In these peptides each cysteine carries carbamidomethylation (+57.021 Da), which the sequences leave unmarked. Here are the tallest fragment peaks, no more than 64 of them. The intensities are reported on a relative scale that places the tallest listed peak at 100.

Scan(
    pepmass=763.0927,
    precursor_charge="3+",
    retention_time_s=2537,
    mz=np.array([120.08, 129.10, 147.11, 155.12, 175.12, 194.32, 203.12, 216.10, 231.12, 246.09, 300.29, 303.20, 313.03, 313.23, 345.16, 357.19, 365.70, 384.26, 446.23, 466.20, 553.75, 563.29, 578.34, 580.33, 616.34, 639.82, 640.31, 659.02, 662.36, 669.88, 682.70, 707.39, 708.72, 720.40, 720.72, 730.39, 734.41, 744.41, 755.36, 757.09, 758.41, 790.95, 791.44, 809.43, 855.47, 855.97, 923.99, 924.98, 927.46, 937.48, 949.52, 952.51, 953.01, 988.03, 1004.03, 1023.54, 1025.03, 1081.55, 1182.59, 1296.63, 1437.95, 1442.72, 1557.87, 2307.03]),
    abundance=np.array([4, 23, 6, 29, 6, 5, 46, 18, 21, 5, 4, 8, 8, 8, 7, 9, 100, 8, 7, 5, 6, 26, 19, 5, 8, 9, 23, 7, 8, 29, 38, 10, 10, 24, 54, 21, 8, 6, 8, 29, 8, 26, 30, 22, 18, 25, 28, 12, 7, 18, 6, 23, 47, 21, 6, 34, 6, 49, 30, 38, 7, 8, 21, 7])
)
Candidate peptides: {"KLAAGHELQ[+0.9840]PLAIVDQRPSSR": "99%"}
Modified residues: deamidation on Q9
Formula: C99H167N31O31
Theoretical neutral mass: 2286.2444 Da
Mass error: +5.2 ppm
Bond coverage: 13 of 20
Species: Homo sapiens
Neutral mass: 2286.256 Da
Peak annotations:
175.12,y1
313.23,b3
357.19,y6-NH3^2
365.70,y6^2
384.26,b4
446.23,y4
578.34,b6
580.33,b11^2
659.02,y18^3
669.88,y12^2
682.70,y19^3
707.39,b7
720.40,y20^3
730.39,y6
734.41,y13^2
757.09,precursor-H2O^3
790.95,y14^2
791.44,y14^2 13C
855.47,y15^2
855.97,y15^2 13C
923.99,y16^2
927.46,y8-NH3
949.52,b9
952.51,y17^2
953.01,y17^2 13C
988.03,y18^2
1023.54,y19^2
1557.87,b15

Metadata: Species: Homo sapiens. Peptides were generated by digestion with trypsin. Peptides were fragmented with HCD.